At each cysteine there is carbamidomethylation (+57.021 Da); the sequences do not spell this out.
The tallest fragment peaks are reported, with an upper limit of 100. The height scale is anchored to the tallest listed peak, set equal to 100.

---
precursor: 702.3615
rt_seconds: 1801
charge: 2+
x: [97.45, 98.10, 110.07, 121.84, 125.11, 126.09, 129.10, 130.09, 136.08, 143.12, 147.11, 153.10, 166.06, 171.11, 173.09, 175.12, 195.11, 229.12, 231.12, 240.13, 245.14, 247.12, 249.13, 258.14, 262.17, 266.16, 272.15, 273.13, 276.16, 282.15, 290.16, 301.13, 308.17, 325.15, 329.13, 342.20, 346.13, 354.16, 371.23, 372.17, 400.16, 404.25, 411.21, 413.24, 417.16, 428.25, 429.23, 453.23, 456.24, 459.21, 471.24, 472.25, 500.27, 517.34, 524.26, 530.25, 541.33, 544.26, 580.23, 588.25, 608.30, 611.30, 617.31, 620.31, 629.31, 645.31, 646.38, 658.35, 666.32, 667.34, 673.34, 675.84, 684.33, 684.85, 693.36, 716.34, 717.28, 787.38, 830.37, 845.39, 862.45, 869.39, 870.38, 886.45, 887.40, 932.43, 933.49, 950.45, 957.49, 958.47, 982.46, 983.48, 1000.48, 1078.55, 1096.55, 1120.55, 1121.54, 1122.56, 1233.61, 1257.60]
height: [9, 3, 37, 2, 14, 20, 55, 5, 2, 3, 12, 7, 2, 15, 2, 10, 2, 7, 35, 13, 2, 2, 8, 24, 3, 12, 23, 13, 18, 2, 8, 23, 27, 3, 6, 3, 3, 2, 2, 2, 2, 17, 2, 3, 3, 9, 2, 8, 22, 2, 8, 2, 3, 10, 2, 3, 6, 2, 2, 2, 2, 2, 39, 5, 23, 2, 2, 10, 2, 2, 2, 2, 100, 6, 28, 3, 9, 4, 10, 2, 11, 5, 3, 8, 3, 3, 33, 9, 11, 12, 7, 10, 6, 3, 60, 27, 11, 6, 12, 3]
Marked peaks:
y9: 1096.55
y1-H2O: 129.10
y10^2+: 617.31
H immonium: 110.07
y8: 933.49
p-H2O^2+: 693.36
b2: 308.17
y2-H2O: 258.14
b5: 629.31
int. HY: 301.13
y2: 276.16
y3: 404.25
b1: 171.11
int. HY-CO: 273.13
y1: 147.11
y10: 1233.61
y7: 862.45
y4: 517.34
b3: 471.24
b2-H2O: 290.16
b3-H2O: 453.23
b8-H2O: 982.46
b8: 1000.48
y1-NH3: 130.09
b10-H2O^2+: 620.31
b7-H2O: 869.39
b10: 1257.60
int. SEE: 346.13
b7: 887.40
a1: 143.12
y9-H2O: 1078.55
int. ASEE: 417.16
b7-NH3: 870.38
int. SEEI: 459.21
y5: 646.38
y10-H2O^2+: 608.30
Y immonium: 136.08
int. EIK: 371.23
b5-H2O: 611.30
int. HYA: 372.17
b4-H2O: 524.26
Sequences that fit: {"(ac)-KHYASEEIKEK": "90%"}
Mods: acetylation on the N-terminus
Formula: C62H98N16O21
Calculated mass: 1402.7092 Da
Mass error: -0.6 ppm
Backbone bonds with an ion: 10 of 10
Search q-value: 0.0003
Protein match: Spectrin beta chain, non-erythrocytic 1 (Sptbn1, Q62261)
Location: 1981-1991
Organism: Mus musculus
Measured neutral mass: 1402.708 Da
Order not fixed by the main ion series: none

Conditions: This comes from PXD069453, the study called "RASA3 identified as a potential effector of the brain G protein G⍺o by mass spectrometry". Derived from Mus musculus. Sample details: material: whole brain lysate immunoprecipitate; treatment: anti-Gαo IP, GTPγS; dose: 100 µM nucleotide; extract: gel plug in-gel tryptic digest. The peptides result from digestion with trypsin. MS instrument: Q Exactive Plus | fragmentation: HCD.